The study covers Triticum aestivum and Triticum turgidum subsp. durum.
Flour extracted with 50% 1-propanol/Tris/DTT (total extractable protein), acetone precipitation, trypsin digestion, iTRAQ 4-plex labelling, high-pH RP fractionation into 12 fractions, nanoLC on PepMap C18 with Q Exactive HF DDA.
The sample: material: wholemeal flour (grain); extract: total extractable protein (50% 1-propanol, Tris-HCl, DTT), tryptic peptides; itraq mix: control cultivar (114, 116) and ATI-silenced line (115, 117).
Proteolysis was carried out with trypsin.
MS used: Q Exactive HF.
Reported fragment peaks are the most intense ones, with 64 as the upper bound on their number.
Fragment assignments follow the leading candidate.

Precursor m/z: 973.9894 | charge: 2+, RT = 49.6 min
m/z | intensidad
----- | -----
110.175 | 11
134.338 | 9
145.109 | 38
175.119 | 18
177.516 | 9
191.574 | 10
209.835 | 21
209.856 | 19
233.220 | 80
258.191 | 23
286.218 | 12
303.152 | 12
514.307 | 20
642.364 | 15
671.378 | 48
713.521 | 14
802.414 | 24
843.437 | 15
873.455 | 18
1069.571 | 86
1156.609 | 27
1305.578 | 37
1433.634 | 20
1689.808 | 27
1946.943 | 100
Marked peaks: 175.119 y1 +R, 671.378 y6, 802.414 y7 +M, 873.455 y8 +A, 1069.571 y10 +PV, 1156.609 y11 +S, 1433.634 y13 +QC[Methylthio], 258.191 b1 +[iTRAQ4plex]-L, 514.307 b3 +QQ, 642.364 b4 +Q, 145.109 whole tag
ID: [iTRAQ4plex]-LQQQC[Methylthio]SPVAMPQSLAR, probability 0.99
Formula: C78[13C]3H139N24[15N]O24S3; Precursor mass error: -0.8 ppm; Backbone bonds with an ion: 9 of 15; Observed mass: 1945.964 Da; Specificity: one end was not made by the enzyme